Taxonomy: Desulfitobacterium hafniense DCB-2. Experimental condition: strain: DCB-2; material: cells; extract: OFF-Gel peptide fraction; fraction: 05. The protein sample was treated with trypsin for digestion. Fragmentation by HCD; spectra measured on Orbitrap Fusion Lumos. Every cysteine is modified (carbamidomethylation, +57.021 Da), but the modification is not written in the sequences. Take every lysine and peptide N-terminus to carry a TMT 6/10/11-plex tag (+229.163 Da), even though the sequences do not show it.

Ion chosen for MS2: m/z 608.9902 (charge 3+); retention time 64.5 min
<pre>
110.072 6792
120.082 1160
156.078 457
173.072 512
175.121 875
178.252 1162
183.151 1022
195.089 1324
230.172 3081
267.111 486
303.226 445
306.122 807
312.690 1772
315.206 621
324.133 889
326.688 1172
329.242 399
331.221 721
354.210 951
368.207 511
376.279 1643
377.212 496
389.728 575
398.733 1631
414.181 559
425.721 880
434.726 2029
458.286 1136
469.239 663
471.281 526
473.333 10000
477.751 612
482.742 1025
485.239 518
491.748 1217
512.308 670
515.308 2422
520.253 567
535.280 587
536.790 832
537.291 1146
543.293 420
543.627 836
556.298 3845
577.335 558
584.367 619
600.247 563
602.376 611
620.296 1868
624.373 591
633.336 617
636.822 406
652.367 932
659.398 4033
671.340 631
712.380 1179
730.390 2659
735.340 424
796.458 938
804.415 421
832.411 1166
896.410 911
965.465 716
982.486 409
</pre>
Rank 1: no peptide assigned
Measured neutral mass: 1823.949 Da